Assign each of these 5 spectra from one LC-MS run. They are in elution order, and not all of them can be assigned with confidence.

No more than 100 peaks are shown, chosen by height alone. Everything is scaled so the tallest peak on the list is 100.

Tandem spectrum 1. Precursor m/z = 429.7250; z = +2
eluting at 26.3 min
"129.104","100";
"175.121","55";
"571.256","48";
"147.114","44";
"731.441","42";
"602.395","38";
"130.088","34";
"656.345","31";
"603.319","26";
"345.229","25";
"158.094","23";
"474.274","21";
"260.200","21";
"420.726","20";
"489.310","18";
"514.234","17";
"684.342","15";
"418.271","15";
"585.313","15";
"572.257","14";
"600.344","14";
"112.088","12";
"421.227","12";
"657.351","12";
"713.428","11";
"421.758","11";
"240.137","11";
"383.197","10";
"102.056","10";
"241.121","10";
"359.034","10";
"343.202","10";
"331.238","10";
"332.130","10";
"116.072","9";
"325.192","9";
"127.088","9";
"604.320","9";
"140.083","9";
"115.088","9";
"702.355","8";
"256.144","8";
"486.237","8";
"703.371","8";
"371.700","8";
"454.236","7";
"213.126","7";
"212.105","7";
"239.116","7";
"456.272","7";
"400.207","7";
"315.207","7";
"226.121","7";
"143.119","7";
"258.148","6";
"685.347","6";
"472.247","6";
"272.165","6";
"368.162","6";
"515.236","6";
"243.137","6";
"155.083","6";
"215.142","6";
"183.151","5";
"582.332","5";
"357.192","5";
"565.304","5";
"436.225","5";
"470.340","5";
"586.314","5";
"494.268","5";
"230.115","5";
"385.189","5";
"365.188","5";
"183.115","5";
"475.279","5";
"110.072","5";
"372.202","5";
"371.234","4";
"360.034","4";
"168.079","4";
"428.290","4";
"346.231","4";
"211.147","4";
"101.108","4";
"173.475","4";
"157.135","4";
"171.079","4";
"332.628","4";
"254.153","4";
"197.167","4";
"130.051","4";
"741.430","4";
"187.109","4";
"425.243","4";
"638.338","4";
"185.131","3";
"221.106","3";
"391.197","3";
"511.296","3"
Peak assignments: imm(E) (102.056), imm(R-NH3) (112.088), y1-NH3 (158.094), y1 (175.121), b2-NH3 (239.116), b2 (256.144), y3 (345.229), y3 M+1 (346.231), a3 (357.192), b3-NH3 (368.162), y6-NH3++ (371.700), y6-NH3++ M+1 (372.202), b3 (385.189), parent-H2O++ (420.726), parent-H2O++ M+1 (421.227), y4 (474.274), y4 M+1 (475.279), a4 (486.237), b4 (514.234), b4 M+1 (515.236), b5 (571.256), b5 M+1 (572.257), y5-H2O (585.313), y5-H2O M+1 (586.314), y5 (603.319), y5 M+1 (604.320), a6 (656.345), a6 M+1 (657.351), b6 (684.342), b6 M+1 (685.347)
Proposed sequence: [Formyl]-AREEGIR
Certainty: 0.80

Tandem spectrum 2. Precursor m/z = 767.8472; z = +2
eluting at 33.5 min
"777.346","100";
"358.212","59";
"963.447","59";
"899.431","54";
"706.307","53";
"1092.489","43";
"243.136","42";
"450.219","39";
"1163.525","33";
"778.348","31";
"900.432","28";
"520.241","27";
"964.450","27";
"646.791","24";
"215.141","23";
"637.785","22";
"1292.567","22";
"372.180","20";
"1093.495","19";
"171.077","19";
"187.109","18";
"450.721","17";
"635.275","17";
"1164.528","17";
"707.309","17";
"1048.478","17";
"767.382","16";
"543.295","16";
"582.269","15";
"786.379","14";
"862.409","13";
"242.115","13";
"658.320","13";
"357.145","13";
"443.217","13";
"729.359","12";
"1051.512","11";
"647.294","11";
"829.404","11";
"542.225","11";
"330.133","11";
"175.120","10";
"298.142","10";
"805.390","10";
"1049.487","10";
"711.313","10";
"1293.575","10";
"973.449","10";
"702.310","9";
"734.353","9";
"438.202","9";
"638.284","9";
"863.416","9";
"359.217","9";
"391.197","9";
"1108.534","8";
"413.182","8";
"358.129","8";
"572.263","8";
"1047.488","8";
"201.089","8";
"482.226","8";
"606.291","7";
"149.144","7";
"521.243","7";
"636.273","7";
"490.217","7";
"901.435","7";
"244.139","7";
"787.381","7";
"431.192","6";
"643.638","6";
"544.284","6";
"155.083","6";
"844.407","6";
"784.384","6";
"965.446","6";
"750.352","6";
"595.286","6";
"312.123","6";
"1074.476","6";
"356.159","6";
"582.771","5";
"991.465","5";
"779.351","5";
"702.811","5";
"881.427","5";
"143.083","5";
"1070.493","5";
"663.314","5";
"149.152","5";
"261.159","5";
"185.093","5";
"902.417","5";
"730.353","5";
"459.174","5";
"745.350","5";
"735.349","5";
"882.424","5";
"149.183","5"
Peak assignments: int. AA (143.083), y1 (175.120), int. EA (201.089), a2 (215.141), b2 (243.136), b2 M+1 (244.139), int. EEA-H2O (312.123), int. EEA (330.133), b3 (372.180), y3 (391.197), b4 (443.217), int. EEAE (459.174), y8++ (482.226), y4 (520.241), y4 M+1 (521.243), b5 (572.263), y10++ (582.269), y10++ M+1 (582.771), y5 (635.275), y5 M+1 (636.273), y11-H2O++ (637.785), y11-H2O++ M+1 (638.284), y11++ (646.791), y11++ M+1 (647.294), y12-H2O++ (702.310), y12-H2O++ M+1 (702.811), y6 (706.307), y6 M+1 (707.309), y12++ (711.313), y7 (777.346), y7 M+1 (778.348), y7 M+2 (779.351), b7 (829.404), y8 (963.447), y8 M+1 (964.450), y8 M+2 (965.446), y9-H2O (1074.476), y9 (1092.489), y9 M+1 (1093.495), y10 (1163.525), y10 M+1 (1164.528), y11 (1292.567), y11 M+1 (1293.575)
Proposed sequence: LEEAEK[Carboxymethyl]AADESER
Certainty: 0.75

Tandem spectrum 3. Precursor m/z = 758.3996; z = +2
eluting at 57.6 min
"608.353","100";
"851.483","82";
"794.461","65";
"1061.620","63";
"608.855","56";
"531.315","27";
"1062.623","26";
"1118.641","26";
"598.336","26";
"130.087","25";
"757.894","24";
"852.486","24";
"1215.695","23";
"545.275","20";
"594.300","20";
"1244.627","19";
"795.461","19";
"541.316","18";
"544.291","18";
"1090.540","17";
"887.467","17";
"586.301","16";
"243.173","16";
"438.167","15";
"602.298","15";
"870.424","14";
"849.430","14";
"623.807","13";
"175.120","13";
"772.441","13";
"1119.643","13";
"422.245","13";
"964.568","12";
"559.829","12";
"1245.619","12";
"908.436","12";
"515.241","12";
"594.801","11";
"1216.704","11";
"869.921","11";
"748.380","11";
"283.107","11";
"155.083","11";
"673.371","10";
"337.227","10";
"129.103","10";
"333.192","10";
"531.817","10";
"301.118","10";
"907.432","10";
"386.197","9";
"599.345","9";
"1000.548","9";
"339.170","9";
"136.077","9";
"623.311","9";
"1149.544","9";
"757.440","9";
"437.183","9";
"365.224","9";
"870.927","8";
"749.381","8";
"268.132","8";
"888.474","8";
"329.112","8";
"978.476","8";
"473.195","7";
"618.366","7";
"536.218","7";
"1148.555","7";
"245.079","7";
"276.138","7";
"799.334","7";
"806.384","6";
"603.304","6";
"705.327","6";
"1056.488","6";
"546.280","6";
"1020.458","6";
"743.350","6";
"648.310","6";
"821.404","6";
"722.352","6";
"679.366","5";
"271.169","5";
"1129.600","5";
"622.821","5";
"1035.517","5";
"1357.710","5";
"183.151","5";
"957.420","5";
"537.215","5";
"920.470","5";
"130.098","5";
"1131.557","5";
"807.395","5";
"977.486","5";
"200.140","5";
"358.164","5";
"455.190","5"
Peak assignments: int. PG (155.083), y1 (175.120), int. GPP[Oxidation] (268.132), b3-H2O (283.107), b3 (301.118), int. PGPL (365.224), int. PGPLG (422.245), b5-H2O (437.183), b5-NH3 (438.167), b5 (455.190), y11++ (531.315), y11++ M+1 (531.817), y5 (541.316), y12++ (559.829), y6 (598.336), y13++ (608.353), y13++ M+1 (608.855), b7-NH3 (648.310), b8-NH3 (705.327), b8 (722.352), y8 (794.461), y8 M+1 (795.461), y9 (851.483), y9 M+1 (852.486), y10 (964.568), y11 (1061.620), y11 M+1 (1062.623), y12 (1118.641), y12 M+1 (1119.643), y13 (1215.695), y13 M+1 (1216.704)
Proposed sequence: EGNPGPLGPVGPP[Oxidation]GVR
Certainty: 0.70

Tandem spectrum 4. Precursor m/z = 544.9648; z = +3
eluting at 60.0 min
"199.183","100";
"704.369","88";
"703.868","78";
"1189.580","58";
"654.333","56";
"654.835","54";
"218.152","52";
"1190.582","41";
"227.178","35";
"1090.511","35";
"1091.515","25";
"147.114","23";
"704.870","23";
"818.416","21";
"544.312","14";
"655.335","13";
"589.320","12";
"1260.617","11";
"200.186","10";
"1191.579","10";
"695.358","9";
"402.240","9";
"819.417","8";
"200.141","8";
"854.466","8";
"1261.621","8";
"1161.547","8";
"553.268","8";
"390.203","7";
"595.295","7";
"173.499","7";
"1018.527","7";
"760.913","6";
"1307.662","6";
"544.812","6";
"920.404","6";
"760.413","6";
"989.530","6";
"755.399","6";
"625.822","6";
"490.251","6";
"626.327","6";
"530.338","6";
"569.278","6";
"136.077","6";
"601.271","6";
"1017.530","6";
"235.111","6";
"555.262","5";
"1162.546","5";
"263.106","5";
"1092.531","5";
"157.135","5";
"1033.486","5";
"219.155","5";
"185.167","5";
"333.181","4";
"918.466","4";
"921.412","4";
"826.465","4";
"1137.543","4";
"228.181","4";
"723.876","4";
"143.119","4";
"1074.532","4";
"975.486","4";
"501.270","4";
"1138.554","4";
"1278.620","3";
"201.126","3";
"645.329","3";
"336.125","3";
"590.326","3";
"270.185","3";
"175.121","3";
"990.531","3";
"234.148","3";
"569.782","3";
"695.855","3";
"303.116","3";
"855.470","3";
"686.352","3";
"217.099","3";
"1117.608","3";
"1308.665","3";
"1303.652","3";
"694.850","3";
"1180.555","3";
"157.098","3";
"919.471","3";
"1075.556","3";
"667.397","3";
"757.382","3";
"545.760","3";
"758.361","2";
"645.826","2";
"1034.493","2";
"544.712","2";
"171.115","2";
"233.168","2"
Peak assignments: imm(Y) (136.077), int. GL-CO (143.119), y1 (147.114), int. VG (157.098), int. GL (171.115), a2 (199.183), y2-H2O (200.141), a2 M+1 (200.186), y2-NH3 (201.126), y2 (218.152), y2 M+1 (219.155), b2 (227.178), b2 M+1 (228.181), int. AY (235.111), int. IVG (270.185), y3 (333.181), int. YGD (336.125), y4 (390.203), int. GLM[Dioxidation]R (490.251), y5 (553.268), y10++ (569.278), y10++ M+1 (569.782), int. PPAYGD (601.271), y11++ (625.822), y11++ M+1 (626.327), y12-H2O++ (645.329), y12-H2O++ M+1 (645.826), y12++ (654.333), y12++ M+1 (654.835), y12++ M+2 (655.335), y13-NH3++ (695.358), y13-NH3++ M+1 (695.855), y13++ (703.868), y13++ M+1 (704.369), y13++ M+2 (704.870), y14++ (760.413), y14++ M+1 (760.913), y8 (818.416), y8 M+1 (819.417), y10 (1137.543), y10 M+1 (1138.554), y12 (1307.662), y12 M+1 (1308.665)
Proposed sequence: LIVGLM[Dioxidation]RPPAYGDAK
Certainty: 0.90

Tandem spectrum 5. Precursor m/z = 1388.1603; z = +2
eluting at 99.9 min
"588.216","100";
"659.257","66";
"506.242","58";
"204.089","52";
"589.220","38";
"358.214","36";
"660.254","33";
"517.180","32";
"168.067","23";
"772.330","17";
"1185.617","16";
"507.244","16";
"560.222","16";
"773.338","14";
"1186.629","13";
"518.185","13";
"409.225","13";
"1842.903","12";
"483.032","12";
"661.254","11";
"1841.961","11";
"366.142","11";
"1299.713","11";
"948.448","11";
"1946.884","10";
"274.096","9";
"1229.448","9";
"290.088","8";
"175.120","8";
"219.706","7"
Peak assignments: y4 (358.214), b4 (517.180), b4 M+1 (518.185), a5 (560.222), b5 (588.216), b5 M+1 (589.220), b6 (659.257), b7 (772.330), b7 M+1 (773.338), y12 (1185.617), y12 M+1 (1186.629)
Proposed sequence: HIDC[Trioxidation]AAIYGNELEIGEALQETVGPGK
Certainty: 0.35

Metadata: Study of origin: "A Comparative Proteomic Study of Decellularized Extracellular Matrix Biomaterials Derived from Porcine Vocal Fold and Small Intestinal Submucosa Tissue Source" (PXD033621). Sample species: Sus scrofa. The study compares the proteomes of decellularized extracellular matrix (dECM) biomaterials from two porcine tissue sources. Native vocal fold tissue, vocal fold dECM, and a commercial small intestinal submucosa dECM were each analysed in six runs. Experimental condition: material: small intestinal submucosa; treatment: decellularized (commercial). Peptides were generated by digestion with trypsin. Measurements were performed with Orbitrap Fusion as the instrument.